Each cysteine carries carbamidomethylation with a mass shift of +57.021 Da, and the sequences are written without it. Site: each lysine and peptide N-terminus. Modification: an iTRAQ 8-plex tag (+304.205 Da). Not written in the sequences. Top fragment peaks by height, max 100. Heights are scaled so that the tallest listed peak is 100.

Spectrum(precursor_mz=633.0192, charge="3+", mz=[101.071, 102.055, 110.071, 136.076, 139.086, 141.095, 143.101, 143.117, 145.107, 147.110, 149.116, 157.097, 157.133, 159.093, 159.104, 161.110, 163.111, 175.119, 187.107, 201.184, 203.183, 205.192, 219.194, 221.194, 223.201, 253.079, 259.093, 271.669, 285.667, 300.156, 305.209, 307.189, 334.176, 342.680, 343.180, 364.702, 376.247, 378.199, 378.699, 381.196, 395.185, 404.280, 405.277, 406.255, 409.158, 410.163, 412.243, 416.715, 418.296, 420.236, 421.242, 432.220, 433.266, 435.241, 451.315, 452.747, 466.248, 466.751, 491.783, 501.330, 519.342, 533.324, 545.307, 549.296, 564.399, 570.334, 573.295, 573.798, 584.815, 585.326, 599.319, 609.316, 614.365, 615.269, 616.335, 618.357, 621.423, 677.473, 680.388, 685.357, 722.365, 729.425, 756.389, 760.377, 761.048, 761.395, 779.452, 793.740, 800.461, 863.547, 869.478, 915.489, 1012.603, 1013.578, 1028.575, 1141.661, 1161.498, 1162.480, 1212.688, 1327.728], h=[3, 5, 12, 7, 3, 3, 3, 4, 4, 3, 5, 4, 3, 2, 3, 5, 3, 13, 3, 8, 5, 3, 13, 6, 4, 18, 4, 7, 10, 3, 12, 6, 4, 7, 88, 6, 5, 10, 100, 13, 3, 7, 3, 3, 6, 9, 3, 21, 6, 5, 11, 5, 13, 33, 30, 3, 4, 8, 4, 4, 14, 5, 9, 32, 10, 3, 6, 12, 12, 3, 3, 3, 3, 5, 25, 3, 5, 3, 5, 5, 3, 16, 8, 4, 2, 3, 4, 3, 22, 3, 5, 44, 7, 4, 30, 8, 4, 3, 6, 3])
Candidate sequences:
1) AGHDALLDALALQER (almost certain, 99%)
Matched intensity: 57% | Bond coverage: 13 of 14 | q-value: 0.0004 | Observed mass: 1896.036 Da
Explained peaks:
- y1, 175.119
- y3, 432.220
- y4, 545.307
- y5, 616.335
- y6, 729.425
- y7, 800.461
- y8, 915.489
- y9, 1028.575
- y10, 1141.661
- y11, 1212.688
- y12, 1327.728
- y14(2+), 761.395
- b1, 376.247
- b2, 433.266
- b3, 570.334
- b3(2+), 285.667
- b4, 685.357
- b4(2+), 343.180
- b5, 756.389
- b5(2+), 378.699
- b6, 869.478
- b6(2+), 435.241
- b7(2+), 491.783
- b8(2+), 549.296
- b9(2+), 584.815
- y5-17, 599.319
- y5-17(2+), 300.156
- b4-18(2+), 334.176
- a2, 405.277
- imm Q, 101.071
- imm E, 102.055
- imm H, 110.071
- intact tag, 305.209

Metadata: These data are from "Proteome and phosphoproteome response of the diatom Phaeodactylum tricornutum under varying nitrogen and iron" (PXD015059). The material is from Phaeodactylum tricornutum. Conditions of this sample: material: cells. Protease for the digest: trypsin. The mass spectrometer was LTQ Orbitrap Velos.